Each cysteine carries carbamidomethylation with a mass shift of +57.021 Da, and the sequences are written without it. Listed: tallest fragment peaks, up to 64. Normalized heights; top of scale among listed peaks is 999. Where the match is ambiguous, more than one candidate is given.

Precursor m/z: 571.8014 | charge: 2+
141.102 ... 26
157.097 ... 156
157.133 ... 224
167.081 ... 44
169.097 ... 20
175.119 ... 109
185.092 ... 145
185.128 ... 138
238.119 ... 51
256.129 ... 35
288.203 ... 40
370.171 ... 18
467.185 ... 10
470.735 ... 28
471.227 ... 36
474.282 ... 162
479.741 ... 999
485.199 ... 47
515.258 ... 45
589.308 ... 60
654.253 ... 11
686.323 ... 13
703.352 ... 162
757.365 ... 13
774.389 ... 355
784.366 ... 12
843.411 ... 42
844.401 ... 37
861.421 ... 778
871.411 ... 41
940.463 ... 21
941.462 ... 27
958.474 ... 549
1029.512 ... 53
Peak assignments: y1 = 175.119, y2 = 288.203, y3 = 474.282, y4 = 589.308, y5 = 703.352, y6 = 774.389, y7 = 861.421, y8 = 958.474, y8(2+) = 479.741, y9 = 1029.512, y9(2+) = 515.258, b2 = 185.128, y5-17 = 686.323, y6-17 = 757.365, y7-18 = 843.411, y7-17 = 844.401, y8-18 = 940.463, y8-18(2+) = 470.735, y8-17(2+) = 471.227, a2 = 157.133, int AP-28 = 141.102, int PS-28 = 157.097, int PS-18 = 167.081, int AP = 169.097, int PS = 185.092, int APS-18 = 238.119, int APS = 256.129, int PSAN = 370.171, int PSAND = 485.199
ID: IAPSANDWIR (very high)
Modifications: none; Chemical formula: C51H79N15O15; Monoisotopic mass: 1141.5880 Da; Mass error: +0.2 ppm; Share of listed intensity explained: 98%; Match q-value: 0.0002; Source protein: Vitellogenin (RvY_01318-1, A0A1D1UN12); Residues whose order the peaks leave open: none

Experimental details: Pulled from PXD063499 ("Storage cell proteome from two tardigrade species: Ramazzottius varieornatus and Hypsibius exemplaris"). Species in the dataset: Ramazzottius varieornatus and Hypsibius exemplaris. Digestion of the proteins employed trypsin. Recorded with HCD fragmentation (instrument: Orbitrap Exploris 480).